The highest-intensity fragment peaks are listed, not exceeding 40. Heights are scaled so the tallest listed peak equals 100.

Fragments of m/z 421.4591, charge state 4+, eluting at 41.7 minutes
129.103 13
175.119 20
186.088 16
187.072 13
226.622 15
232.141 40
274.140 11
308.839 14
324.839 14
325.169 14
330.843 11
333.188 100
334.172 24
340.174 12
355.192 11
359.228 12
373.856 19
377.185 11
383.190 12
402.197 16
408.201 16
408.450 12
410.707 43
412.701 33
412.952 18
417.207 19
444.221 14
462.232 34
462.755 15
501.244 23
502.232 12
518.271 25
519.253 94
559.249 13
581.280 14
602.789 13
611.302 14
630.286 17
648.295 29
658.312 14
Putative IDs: {"[Carbamidomethyl]-TRHEKPTQEGETGR": "low", "TRH[Carbamidomethyl]EKPTQEGETGR": "very low"}
Fragment annotation, assuming the first: y3 (333.188), y5 (519.253), y2 (232.141), y4 (462.232), y6 (648.295), b8++ (518.271), y5-H2O (501.244), y1 (175.119), precursor-NH3++++ (417.207), y6-H2O (630.286), b3++ (226.622), y4-H2O (444.221), b4 (581.280), b10++ (611.302), b10-NH3++ (602.789), internal EG (187.072), b5++ (355.192)

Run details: Experimental condition: organism: Synechococcus; treatment: cyanophage infection. Digest: trypsin. Acquisition details: instrument Q Exactive, fragmentation HCD.